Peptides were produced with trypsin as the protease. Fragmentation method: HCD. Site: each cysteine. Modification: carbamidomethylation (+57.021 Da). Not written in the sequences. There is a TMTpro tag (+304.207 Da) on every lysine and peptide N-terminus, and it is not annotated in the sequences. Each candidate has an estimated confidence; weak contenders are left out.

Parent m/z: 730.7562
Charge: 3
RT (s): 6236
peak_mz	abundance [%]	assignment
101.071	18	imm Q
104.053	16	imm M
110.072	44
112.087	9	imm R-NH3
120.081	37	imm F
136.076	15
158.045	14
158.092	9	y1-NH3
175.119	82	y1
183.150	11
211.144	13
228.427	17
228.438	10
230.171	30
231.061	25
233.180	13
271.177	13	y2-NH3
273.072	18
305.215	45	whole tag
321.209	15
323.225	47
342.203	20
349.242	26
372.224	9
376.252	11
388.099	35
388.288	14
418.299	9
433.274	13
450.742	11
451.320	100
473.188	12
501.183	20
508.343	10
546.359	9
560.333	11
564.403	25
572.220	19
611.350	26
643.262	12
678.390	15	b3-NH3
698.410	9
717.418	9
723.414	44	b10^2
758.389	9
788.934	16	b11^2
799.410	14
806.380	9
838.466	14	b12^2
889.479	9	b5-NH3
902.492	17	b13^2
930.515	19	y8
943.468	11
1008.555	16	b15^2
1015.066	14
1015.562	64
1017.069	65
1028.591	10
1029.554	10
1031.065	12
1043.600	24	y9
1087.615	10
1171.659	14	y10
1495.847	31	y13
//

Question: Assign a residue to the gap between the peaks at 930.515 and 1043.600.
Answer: Here the gap is 113.085, a match for leucine or isoleucine (L/I) with its residue mass of 113.084.

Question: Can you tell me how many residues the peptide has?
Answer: 16 amino acid residues.

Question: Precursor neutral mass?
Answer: 2189.247 Da, from (m/z − 1.00728) × 3.

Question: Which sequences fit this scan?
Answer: SFRPNLQLANMVQVIR, probability 0.99

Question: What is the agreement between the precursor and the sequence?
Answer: The calculated value is m/z 730.7549, and the resulting error is +1.8 ppm.

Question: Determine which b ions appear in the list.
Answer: b10, b11, b12, b13 and b15.